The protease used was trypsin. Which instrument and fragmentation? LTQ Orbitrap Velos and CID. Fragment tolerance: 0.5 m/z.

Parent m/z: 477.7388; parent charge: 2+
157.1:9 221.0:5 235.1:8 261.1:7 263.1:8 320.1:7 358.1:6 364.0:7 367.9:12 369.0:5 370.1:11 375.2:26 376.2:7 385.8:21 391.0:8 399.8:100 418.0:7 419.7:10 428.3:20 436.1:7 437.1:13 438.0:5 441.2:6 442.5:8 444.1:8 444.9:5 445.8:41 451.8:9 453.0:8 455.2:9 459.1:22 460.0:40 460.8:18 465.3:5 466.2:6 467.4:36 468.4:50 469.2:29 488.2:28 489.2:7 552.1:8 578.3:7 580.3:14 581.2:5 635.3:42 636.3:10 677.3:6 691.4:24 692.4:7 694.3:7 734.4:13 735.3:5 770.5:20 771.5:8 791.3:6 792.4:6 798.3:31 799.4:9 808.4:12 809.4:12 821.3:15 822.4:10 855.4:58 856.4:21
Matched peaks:
* 261.1 = y2
* 375.2 = y3
* 488.2 = y4
* 635.3 = y5
* 798.3 = y6
* 399.8 = y6^2
* 855.4 = y7
* 428.3 = y7^2
* 157.1 = b2
* 320.1 = b3
* 580.3 = b5
* 694.3 = b6
* 808.4 = b7
* 358.1 = y3-17
* 677.3 = b6-17
* 791.3 = b7-17
* 468.4 = prec-18^2
* 376.2 = y3+i
* 489.2 = y4+i
* 581.2 = b5+i
* 636.3 = y5+i
* 799.4 = y6+i
* 856.4 = y7+i
Possible identities:
  VGYM[+15.9949]LNNK	near certain, 99%
Monoisotopic mass: 953.4641 Da | Mass error: -1.1 ppm | Matched intensity: 49% | Precursor neutral mass: 953.463 Da